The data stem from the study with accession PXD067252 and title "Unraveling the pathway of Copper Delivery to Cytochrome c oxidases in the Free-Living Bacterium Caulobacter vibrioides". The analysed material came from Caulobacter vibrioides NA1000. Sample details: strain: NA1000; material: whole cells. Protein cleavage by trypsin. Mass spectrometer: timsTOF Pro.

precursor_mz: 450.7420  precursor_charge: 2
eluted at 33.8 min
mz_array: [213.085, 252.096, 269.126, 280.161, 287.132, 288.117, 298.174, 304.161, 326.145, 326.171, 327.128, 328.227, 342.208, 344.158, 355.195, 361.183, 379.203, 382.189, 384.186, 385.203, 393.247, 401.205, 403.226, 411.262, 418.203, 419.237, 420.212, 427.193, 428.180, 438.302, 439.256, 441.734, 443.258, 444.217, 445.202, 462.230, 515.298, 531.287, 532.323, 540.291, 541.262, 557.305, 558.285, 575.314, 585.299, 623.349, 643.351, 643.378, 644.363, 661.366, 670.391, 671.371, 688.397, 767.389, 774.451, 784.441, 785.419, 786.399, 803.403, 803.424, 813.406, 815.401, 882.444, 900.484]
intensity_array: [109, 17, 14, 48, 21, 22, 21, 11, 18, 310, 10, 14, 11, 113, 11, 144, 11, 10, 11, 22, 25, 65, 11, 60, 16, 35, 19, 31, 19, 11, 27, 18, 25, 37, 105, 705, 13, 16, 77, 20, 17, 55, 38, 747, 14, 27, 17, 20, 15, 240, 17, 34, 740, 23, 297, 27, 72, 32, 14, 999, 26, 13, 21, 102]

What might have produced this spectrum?
- PDLLTGER (confidence 99%)

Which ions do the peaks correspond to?
304.16 -> y2; 361.18 -> y3; 462.23 -> y4; 575.31 -> y5; 688.40 -> y6; 803.42 -> y7; 213.09 -> b2; 326.17 -> b3; 439.26 -> b4; 287.13 -> y2-NH3; 344.16 -> y3-NH3; 444.22 -> y4-H2O; 445.20 -> y4-NH3; 557.31 -> y5-H2O; 558.29 -> y5-NH3; 670.39 -> y6-H2O; 671.37 -> y6-NH3; 785.42 -> y7-H2O; 786.40 -> y7-NH3; 298.17 -> a3; 411.26 -> a4; 441.73 -> parent-H2O^2; 288.12 -> int. TGE; 401.21 -> int. LTGE